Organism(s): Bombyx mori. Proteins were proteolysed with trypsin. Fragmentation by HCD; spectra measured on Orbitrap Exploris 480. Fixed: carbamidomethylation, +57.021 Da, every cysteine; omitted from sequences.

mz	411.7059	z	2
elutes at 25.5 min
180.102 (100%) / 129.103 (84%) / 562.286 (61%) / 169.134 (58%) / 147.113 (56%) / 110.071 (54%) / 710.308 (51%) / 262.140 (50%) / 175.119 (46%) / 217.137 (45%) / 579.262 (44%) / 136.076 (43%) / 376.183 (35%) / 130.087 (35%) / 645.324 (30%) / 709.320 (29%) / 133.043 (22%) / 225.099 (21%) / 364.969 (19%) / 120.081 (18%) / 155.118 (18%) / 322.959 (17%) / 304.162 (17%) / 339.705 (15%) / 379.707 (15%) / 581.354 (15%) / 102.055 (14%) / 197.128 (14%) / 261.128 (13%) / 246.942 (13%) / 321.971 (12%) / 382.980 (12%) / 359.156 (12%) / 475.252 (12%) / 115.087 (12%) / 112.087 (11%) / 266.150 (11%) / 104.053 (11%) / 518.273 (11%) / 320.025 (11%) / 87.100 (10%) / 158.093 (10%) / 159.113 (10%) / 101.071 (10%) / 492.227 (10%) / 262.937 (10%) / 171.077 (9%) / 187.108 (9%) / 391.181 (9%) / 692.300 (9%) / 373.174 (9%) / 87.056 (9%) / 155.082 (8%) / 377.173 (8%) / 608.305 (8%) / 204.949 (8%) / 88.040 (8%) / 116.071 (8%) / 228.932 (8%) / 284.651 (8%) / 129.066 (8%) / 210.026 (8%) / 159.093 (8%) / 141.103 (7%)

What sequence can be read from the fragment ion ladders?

The precursor ion (m/z 411.7059, charge 2+) has a neutral mass of 821.397 Da.

y ladder (C-terminus first), start = water + proton (19.018):
y1 147.113: +128.095 = K
y2 262.140: +115.027 = D
y3 376.183: +114.043 = N
y4 475.252: +99.069 = V
y5 562.286: +87.034 = S
y6 709.320: +147.034 = M(+15.99)
Taking the last y ion from MH+ leaves 113.08 = L/I

LM[+15.9949]SVNDK is the matched peptide, and its calculated mass is 821.395 Da. Note that the steps do not separate L from I.

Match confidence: 0.99
What each peak is: y1-H2O (129.103) | y5 (562.286) | y1 (147.113) | y2 (262.140) | y3 (376.183) | y1-NH3 (130.087) | y6-CH4SO (645.324) | y6 (709.320) | precursor-CH4SO(2+) (379.707) | b2-CH4SO (197.128) | b2 (261.128) | y3-NH3 (359.156) | y4 (475.252) | imm. M (104.053) | y6-NH3 (692.300) | imm. N (87.056) | imm. D (88.040)